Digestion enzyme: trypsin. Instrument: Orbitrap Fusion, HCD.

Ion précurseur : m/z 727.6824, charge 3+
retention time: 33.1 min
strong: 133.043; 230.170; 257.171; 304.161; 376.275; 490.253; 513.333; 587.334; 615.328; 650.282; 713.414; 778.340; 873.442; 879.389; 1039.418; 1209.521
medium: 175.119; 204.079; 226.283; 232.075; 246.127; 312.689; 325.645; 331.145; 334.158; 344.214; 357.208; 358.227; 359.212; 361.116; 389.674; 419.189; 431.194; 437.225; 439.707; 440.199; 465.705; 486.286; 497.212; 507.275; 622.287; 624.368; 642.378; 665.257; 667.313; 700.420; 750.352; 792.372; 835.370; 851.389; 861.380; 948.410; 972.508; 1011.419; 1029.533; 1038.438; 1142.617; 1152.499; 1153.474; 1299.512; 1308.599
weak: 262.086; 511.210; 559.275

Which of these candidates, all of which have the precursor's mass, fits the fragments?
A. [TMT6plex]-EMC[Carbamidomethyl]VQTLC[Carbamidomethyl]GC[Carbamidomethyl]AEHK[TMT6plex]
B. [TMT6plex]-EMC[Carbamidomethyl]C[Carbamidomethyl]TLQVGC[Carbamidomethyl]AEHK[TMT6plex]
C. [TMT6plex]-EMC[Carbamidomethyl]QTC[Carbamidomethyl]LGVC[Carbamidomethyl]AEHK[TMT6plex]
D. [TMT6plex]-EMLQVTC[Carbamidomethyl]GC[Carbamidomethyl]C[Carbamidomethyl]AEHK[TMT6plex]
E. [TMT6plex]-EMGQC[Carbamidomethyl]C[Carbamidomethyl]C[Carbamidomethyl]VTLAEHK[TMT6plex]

(C)

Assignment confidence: very high, 99%
Assigned peaks:
y_1 376.275
y_2 513.333
y_2^2 257.171
y_3 642.378
y_4 713.414
y_4^2 357.208
y_5 873.442
y_5^2 437.225
y_6 972.508
y_7 1029.533
y_8 1142.617
b_1 359.212
b_2 490.253
b_3 650.282
b_4 778.340
b_5 879.389
b_6 1039.418
b_7 1152.499
b_8 1209.521
b_9 1308.599
y_3-H2O 624.368
y_3-H2O^2 312.689
b_5-H2O 861.380
a_3 622.287
a_5 851.389
a_6 1011.419
internal C[Carbamidomethyl]A-CO 204.079
internal C[Carbamidomethyl]A 232.075
internal TC[Carbamidomethyl] 262.086
internal C[Carbamidomethyl]LG 331.145
internal C[Carbamidomethyl]AE 361.116
imm C(cam) 133.043
intact tag 230.170